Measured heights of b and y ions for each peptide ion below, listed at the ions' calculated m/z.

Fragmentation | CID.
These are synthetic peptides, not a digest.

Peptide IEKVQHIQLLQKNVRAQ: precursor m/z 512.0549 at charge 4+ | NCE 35
147.076 1 y1
186.118 1 b3++
218.114 1 y2
237.145 1 y4++
239.145 1 y6+++
243.134 6 b2
294.167 2 y5++
326.191 1 b8+++
357.221 1 y9+++
358.214 2 y6++
363.885 1 b9+++
368.211 3 b6++
371.229 1 b3
374.215 3 y3
401.580 1 b10+++
422.243 1 y7++
424.753 3 b7++
437.602 3 y11+++
444.266 1 b11+++
470.297 2 b4
473.283 7 y4
478.785 2 y8++
483.288 6 y12+++
486.965 1 b12+++
488.782 2 b8++
524.979 1 b13+++
525.974 1 y13+++
535.327 5 y9++
545.324 5 b9++
558.002 1 b14+++
558.997 11 y14+++
587.326 18 y5
598.356 1 b5
599.357 11 y10++
601.695 100 y15+++
601.866 100 b10++
633.714 5 b16+++
644.709 47 y16+++
655.899 10 y11++
665.896 10 b11++
715.421 4 y6
724.428 6 y12++
729.943 6 b12++
735.415 4 b6
786.965 1 b13++
788.458 3 y13++
836.499 1 b14++
837.992 4 y14++
843.480 2 y7
848.499 1 b7
956.564 1 y8
976.557 1 b8
1069.648 1 y9
1089.641 1 b9
1197.706 1 y10
1202.726 1 b10
1330.784 1 b11

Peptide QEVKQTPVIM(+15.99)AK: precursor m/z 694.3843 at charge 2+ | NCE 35
218.150 1 y2
258.108 2 b2
357.177 2 b3
365.185 1 y3
388.223 1 y7++
406.219 1 b7++
452.252 1 y8++
478.269 3 y4
485.272 1 b4
512.295 1 b9++
516.299 1 y9++
565.834 3 y10++
577.338 1 y5
585.813 1 b10++
613.330 3 b5
621.332 6 b11++
630.355 100 y11++
674.391 6 y6
714.378 1 b6
775.438 3 y7
811.431 2 b7
903.497 2 y8
910.499 2 b8
1023.583 1 b9
1031.592 2 y9
1130.660 2 y10
1170.619 1 b10
1241.656 5 b11
1259.703 1 y11

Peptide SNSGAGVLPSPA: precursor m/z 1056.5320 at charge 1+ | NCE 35
346.136 3 b4
371.193 43 y4
484.277 86 y5
573.263 22 b7
640.366 28 y7
686.347 100 b8
711.404 5 y8
768.425 6 y9
783.400 7 b9
855.457 22 y10
870.432 84 b10
967.484 4 b11

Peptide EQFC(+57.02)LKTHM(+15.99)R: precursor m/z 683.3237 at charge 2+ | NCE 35
258.108 16 b2
322.154 12 y2
401.224 5 y6++
405.177 8 b3
454.221 5 b7++
459.213 27 y3
481.239 16 y7++
522.750 12 b8++
554.773 63 y8++
560.261 67 y4
565.208 7 b4
596.268 8 b9++
618.802 100 y9++
678.292 1 b5
688.356 8 y5
801.440 18 y6
806.387 5 b6
907.434 16 b7
961.471 18 y7
1044.493 17 b8
1108.539 15 y8
1191.529 11 b9
1236.598 1 y9

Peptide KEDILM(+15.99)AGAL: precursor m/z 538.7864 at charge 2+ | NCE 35
203.139 10 y2
258.145 3 b2
260.160 4 y3
300.174 1 b5++
331.198 14 y4
373.172 5 b3
409.210 7 b7++
437.721 25 b8++
473.239 100 b9++
478.233 19 y5
486.256 25 b4
591.317 21 y6
599.340 20 b5
704.401 2 y7
746.375 25 b6
817.412 20 b7
819.428 1 y8
874.434 23 b8
945.471 55 b9
948.471 1 y9